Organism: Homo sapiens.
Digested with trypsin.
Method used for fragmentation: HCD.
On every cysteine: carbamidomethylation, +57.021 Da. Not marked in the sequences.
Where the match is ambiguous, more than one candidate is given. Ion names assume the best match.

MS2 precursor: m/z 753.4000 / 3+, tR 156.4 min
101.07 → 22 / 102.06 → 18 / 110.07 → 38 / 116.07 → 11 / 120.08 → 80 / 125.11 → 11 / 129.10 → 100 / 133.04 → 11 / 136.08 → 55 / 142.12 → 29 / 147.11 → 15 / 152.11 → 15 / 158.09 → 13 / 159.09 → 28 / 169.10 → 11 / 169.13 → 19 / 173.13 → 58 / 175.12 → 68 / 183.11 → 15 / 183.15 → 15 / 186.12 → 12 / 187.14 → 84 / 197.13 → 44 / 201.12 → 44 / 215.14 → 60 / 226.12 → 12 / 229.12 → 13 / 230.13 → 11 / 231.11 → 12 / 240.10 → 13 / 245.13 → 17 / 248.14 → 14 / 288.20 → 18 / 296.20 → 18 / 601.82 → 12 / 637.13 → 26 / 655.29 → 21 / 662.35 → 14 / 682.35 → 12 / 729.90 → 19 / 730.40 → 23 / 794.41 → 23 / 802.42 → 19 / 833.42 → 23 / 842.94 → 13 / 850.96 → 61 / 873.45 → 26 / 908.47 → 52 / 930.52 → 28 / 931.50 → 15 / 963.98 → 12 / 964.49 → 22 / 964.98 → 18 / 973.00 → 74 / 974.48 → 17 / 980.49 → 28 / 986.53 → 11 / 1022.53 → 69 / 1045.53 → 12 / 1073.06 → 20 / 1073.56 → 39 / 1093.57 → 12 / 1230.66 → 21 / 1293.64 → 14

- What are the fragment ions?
  175.12  y1
288.20  y2
930.52  y7
1045.53  y8
729.90  y11 2+
794.41  y12 2+
850.96  y13 2+
908.47  y14 2+
973.00  y15 2+
1022.53  y16 2+
1073.06  y17 2+
215.14  b2
158.09  y1-NH3
963.98  y15-H2O 2+
964.49  y15-NH3 2+
197.13  b2-H2O
296.20  b3-H2O
187.14  a2
173.13  int. TV-CO
183.11  int. TV-H2O
186.12  int. GK
201.12  int. TV
229.12  int. VE
102.06  immonium E
120.08  immonium F
136.08  immonium Y
730.40  y11 2+ isotope
1073.56  y17 2+ isotope

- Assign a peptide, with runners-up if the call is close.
  LTVEDLEKERDFYFGKLR, 99%

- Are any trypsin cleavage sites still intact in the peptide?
  The peptide has 3, after K8, R10 and K16.

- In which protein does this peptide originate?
  Microtubule-associated protein RP/EB family member 1 (MAPRE1, Q15691), residues 205 to 222.